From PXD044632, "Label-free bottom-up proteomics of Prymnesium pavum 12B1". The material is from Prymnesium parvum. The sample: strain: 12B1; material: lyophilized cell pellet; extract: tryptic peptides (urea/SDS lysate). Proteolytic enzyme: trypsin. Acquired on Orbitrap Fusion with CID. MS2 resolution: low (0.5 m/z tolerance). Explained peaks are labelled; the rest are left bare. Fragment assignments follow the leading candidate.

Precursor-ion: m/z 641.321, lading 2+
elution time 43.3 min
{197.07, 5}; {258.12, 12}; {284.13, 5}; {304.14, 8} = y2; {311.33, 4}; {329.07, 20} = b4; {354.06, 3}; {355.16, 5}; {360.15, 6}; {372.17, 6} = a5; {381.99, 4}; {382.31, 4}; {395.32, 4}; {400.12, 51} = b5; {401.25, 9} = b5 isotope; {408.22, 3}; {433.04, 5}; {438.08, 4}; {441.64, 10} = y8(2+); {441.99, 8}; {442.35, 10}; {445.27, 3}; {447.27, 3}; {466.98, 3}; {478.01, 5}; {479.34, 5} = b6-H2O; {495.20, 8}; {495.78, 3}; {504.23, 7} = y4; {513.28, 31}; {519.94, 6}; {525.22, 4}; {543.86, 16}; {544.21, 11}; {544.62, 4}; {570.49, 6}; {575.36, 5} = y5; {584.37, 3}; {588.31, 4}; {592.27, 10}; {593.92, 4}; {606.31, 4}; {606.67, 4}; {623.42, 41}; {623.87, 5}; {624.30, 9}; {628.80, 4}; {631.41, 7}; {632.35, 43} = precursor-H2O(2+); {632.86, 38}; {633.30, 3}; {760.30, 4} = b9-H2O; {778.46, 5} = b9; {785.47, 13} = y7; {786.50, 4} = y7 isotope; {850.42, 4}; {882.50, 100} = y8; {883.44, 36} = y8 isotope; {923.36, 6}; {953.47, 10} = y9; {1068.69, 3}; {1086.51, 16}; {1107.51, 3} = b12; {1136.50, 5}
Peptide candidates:
1. AAADAPPLAAEER | almost certain, 99%
Formula: C54H88N16O20
Explained intensity: 49%
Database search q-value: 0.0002
Neutral mass: 1280.627 Da
Stretches of unproven order: A1-D4, P7-L8, A10-E11